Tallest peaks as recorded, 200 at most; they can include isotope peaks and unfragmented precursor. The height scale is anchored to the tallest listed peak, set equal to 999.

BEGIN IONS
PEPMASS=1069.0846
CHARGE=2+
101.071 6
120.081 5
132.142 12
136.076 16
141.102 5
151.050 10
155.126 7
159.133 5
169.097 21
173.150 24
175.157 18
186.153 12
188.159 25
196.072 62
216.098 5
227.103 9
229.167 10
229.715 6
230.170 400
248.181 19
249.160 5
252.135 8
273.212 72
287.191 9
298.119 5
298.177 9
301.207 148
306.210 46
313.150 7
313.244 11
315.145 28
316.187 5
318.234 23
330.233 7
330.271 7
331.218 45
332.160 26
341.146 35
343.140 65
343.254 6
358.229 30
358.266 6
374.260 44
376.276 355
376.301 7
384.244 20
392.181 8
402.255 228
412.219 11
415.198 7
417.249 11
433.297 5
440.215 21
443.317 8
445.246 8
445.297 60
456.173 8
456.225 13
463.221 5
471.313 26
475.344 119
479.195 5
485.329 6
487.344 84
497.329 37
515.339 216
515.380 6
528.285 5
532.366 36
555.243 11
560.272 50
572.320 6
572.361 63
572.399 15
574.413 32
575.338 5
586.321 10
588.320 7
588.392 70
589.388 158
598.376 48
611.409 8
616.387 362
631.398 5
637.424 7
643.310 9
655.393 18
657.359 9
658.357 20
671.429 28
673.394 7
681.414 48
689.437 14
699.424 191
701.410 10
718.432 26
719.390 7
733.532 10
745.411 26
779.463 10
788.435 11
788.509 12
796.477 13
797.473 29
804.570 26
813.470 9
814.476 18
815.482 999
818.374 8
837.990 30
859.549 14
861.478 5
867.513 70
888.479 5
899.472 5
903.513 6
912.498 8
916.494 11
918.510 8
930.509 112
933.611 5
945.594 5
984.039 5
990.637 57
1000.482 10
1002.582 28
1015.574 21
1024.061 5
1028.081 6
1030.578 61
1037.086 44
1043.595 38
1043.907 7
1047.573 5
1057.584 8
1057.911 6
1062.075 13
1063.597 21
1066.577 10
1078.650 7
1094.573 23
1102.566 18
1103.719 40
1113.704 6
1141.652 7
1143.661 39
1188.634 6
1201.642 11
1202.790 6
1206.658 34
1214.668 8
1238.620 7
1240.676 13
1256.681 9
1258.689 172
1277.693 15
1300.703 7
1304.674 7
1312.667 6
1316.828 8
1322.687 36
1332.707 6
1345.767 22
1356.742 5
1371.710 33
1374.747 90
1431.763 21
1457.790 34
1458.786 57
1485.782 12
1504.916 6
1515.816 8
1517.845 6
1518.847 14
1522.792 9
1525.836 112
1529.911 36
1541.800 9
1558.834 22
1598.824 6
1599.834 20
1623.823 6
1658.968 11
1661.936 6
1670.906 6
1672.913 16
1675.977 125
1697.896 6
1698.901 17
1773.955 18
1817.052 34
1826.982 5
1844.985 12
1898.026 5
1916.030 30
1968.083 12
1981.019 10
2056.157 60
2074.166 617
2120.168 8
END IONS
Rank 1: (+229.16)-ATLTM(+15.99)PAYIDPENVK(+229.16)
Certainty: very high
Alternative assignments: none found
Modified residues: a TMT 6/10/11-plex tag on the N-terminus, oxidation on M5 and a TMT 6/10/11-plex tag on K15
Monoisotopic mass: 2136.1542 Da
Precursor mass error: +0.2 ppm
Intensity explained: 63%
Bonds covered: 14 of 14
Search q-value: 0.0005
Neutral mass: 2136.155 Da
Order taken from the database: none
Fragment matches: {"376.276": "y1", "475.344": "y2", "589.388": "y3", "718.432": "y4", "815.482": "y5", "930.509": "y6", "1043.595": "y7", "1206.658": "y8", "1277.693": "y9", "1374.747": "y10", "301.207": "b1", "402.255": "b2", "515.339": "b3", "616.387": "b4", "1094.573": "b8", "1322.687": "b10", "358.266": "y1-H2O", "572.361": "y3-NH3", "701.410": "y4-NH3", "797.473": "y5-H2O", "912.498": "y6-H2O", "1356.742": "y10-H2O", "1457.790": "y11-CH4SO", "1558.834": "y12-CH4SO", "384.244": "b2-H2O", "497.329": "b3-H2O", "598.376": "b4-H2O", "699.424": "b5-CH4SO", "745.411": "b5-H2O", "796.477": "b6-CH4SO", "867.513": "b7-CH4SO", "1030.578": "b8-CH4SO", "1143.661": "b9-CH4SO", "1258.689": "b10-CH4SO", "1304.674": "b10-H2O", "1598.824": "b13-CH4SO", "1697.896": "b14-CH4SO", "273.212": "a1", "374.260": "a2", "487.344": "a3", "588.392": "a4", "1066.577": "a8", "1037.086": "parent-CH4SO++", "141.102": "int(PA-CO)", "169.097": "int(PA)", "227.103": "int(PE)", "298.177": "int(TLT-H2O)", "316.187": "int(TLT)", "332.160": "int(PAY)", "341.146": "int(PEN)", "392.181": "int(YID)", "440.215": "int(PENV)", "445.246": "int(PAYI)", "456.173": "int(DPEN)", "463.221": "int(TLTM(+15.99))", "479.195": "int(M(+15.99)PAY)", "560.272": "int(PAYID)", "136.076": "imm. Y", "230.170": "whole tag", "1458.786": "y11-CH4SO 13C"}

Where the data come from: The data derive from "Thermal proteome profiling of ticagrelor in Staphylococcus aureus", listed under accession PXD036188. Taxon: Staphylococcus aureus. Recorded for this sample: tmt mix: ticagrelor doses and temperatures (2D thermal proteome profiling). Digestion of the proteins employed trypsin. Instrument used: Q Exactive.